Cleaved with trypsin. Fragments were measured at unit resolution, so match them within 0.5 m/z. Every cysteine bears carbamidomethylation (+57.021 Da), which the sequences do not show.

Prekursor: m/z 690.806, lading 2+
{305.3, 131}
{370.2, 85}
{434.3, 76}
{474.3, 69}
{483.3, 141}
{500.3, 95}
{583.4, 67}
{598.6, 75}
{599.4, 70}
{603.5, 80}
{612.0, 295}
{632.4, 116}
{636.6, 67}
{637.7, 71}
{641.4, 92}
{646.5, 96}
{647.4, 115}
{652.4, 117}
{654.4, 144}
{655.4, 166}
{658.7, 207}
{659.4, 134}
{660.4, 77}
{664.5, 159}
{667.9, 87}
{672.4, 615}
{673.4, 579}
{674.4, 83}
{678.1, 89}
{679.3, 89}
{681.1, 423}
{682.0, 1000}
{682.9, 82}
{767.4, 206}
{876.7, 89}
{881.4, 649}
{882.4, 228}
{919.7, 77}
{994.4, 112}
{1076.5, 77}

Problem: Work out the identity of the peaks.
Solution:
y3 305.3
y4 434.3
y6 652.4
y7 767.4
y8 881.4
y9 994.4
y11 2+ 583.4
y12 2+ 612.0
y13 2+ 655.4
b6 500.3
b11 1076.5
y13-H2O 2+ 646.5
b5-NH3 370.2
b6-NH3 483.3
precursor-H2O 2+ 682.0
y8 M+1 882.4

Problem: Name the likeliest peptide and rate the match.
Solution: ASGGNINDM[+15.9949]AETGK
Confidence in the match: very strong, 99%
Other possibilities: none